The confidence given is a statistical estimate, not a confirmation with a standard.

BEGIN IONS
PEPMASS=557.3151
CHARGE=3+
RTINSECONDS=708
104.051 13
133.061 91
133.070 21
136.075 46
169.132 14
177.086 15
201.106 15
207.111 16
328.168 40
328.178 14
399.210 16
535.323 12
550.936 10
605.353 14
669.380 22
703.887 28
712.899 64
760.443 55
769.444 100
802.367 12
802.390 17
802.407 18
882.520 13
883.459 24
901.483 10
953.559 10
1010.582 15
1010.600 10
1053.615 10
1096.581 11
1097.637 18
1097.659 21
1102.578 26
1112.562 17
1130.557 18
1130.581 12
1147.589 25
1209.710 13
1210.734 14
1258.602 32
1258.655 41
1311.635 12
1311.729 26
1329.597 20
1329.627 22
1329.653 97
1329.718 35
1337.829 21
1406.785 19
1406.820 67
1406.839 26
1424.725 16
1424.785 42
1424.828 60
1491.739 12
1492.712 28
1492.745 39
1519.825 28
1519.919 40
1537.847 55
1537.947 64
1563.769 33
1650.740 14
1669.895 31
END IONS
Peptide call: MPVAKKPGSTVIAGSIN [90%]
Elemental formula: C73H128N20O22S
Error: +0.1 ppm
Intensity explained: 38%
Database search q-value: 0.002
From protein: Copper-transporting ATPase 1 (ATP7A, Q04656)
Taxon: Homo sapiens
Neutral mass: 1668.923 Da
Order not fixed by the main ion series: M1-V3, K5-I12, A13-G14
Identified fragments:
m/z 104.051: M immonium
m/z 133.061: y1
m/z 201.106: a2
m/z 328.168: b3
m/z 399.210: b4
m/z 605.353: b12^2+
m/z 669.380: b14^2+
m/z 703.887: b15-18^2+
m/z 712.899: b15^2+
m/z 760.443: b16-18^2+
m/z 769.444: b16^2+
m/z 901.483: y10-17
m/z 1209.710: b12
m/z 1406.785: b15-18
m/z 1424.785: b15
m/z 1424.828: y15-17
m/z 1519.825: b16-18
m/z 1537.847: b16

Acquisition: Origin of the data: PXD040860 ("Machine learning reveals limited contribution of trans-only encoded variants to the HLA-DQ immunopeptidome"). The sample was sourced from Homo sapiens. Enzyme: none (no digestion step). Measurements were performed with TripleTOF 5600 as the instrument.